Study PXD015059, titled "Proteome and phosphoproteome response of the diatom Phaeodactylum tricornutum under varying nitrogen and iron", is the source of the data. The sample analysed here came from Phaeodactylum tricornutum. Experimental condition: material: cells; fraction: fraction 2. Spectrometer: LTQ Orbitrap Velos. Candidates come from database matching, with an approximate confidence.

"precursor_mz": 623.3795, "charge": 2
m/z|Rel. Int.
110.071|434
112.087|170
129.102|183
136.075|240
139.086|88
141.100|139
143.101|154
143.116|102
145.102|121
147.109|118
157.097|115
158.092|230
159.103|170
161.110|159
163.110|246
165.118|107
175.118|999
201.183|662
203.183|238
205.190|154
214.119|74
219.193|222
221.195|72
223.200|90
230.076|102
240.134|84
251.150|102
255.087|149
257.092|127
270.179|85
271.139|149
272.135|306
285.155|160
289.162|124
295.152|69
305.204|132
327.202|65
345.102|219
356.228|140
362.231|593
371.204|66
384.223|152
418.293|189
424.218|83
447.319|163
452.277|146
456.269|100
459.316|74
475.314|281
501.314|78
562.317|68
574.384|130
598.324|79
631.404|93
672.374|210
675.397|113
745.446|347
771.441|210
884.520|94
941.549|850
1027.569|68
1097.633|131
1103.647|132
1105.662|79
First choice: (itraq8)-GIVGNIVNR (confidence 99%)
Calculated mass: 1244.7508 Da; Mass error: -5.1 ppm
Annotation: 175.118 y1 | 289.162 y2 | 501.314 y4 | 672.374 y6 | 771.441 y7 | 884.520 y8 | 362.231 b1 | 475.314 b2 | 574.384 b3 | 631.404 b4 | 745.446 b5 | 158.092 y1-17 | 272.135 y2-17 | 371.204 y3-17 | 598.324 y5-17 | 447.319 a2 | 270.179 int. IVG | 271.139 int. VGN | 285.155 int. GNI | 327.202 int. NIV | 384.223 int. IVGN | 112.087 immonium R-17